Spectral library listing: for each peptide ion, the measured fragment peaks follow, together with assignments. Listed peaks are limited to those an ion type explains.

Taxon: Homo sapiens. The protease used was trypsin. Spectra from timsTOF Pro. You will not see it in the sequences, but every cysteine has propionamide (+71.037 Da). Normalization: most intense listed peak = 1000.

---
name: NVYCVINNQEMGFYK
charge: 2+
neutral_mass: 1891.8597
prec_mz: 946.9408
mz: [310.126,310.179,338.119,377.186,437.187,457.246,514.269,551.228,645.310,650.294,763.378,774.353,840.387,1016.460,1017.456,1130.500,1243.575,1342.653,1516.692,1679.752]
intensity: [305,350,338,614,361,278,806,583,452,274,417,239,593,337,348,804,1000,158,389,166]
annotation: ["internal YC-CO","y2","internal YC","b3","internal VYC","y3","y4","b4","y5","b5","b6","y6","y13^2","y8","y8 M+1","y9","y10","y11","y12","y13"]
Conf.: confident, 99%

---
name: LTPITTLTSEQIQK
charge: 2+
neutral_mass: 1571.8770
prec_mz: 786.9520
mz: [294.184,312.195,413.239,498.327,508.313,516.318,526.326,609.360,627.375,645.358,670.874,671.378,679.881,730.406,732.391,777.942,833.436,946.519,947.517,1047.569,1148.617,1358.754]
intensity: [189,113,66,76,143,108,130,117,70,123,161,213,1000,149,238,106,629,188,219,444,520,202]
annotation: ["b3-H2O","b3","internal TPIT","a5","b5-H2O","y4","b5","b6-H2O","b6","y5","y12-H2O^2","y12-H2O^2 M+1","y12^2","y13^2","y6","prec-H2O^2","y7","y8","y8 M+1","y9","y10","y12"]
Conf.: confident, 99%